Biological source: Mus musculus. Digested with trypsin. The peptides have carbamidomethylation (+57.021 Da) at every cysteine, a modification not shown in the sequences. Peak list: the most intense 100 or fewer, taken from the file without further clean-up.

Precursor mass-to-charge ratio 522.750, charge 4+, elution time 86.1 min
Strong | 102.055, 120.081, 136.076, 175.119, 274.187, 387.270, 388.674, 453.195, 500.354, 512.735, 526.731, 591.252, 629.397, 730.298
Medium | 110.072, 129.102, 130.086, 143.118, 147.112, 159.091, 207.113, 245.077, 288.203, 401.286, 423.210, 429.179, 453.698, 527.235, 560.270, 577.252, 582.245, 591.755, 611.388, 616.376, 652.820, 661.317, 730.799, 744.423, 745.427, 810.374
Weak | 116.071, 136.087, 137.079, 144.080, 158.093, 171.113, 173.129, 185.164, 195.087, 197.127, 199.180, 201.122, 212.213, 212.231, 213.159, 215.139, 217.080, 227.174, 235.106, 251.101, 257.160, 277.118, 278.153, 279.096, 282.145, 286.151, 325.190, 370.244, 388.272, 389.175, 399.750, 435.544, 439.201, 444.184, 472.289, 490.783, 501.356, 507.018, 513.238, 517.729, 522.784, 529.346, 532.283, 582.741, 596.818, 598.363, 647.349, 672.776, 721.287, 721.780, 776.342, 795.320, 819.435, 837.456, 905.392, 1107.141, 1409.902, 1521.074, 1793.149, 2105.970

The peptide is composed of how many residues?
16 residues long.

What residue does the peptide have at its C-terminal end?
It is arginine (R).

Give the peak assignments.
y1+ 175.119
y2+ 274.187
y3+ 387.270
y4+ 500.354
y5+ 629.397
y6+ 744.423
b2+ 286.151
b3+ 423.210
b4+ 560.270
b5+ 661.317
b6+ 776.342
b6++ 388.674
b7+ 905.392
b7++ 453.195
b8++ 526.731
b9++ 591.252
b10++ 672.776
b11++ 730.298
y1-NH3+ 158.093
y2-NH3+ 257.160
y3-NH3+ 370.244
y5-H2O+ 611.388
b8-H2O++ 517.729
b9-H2O++ 582.245
b11-H2O++ 721.287
b11-NH3++ 721.780
internal IV-CO 185.164
internal LI-CO 199.180
internal IV 213.159
internal TD 217.080
internal LI 227.174
internal DE 245.077
internal YD-CO 251.101
internal EF 277.118
internal YD 279.096
immonium E 102.055
immonium H 110.072
immonium F 120.081
immonium Y 136.076
immonium Y 13C 137.079
y3+ 13C 388.272
b6++ 13C 389.175
b7++ 13C 453.698
y4+ 13C 501.356
b8++ 13C 527.235
b9-H2O++ 13C 582.741
b9++ 13C 591.755
b11++ 13C 730.799
y6+ 13C 745.427

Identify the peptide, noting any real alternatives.
REHHTDEFEYDELIVR
Posterior probability: 99%
Other possibilities: none found

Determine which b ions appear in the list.
b2, b3, b4, b5, b6, b7, b8, b9, b10 and b11.

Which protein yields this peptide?
Protein-glutamine gamma-glutamyltransferase K (Tgm1, Q9JLF6), residues 126 to 141.

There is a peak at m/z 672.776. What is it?
m/z 672.776 is labelled b10++, which refers to the first 10 residues (REHHTDEFEY), charge 2+.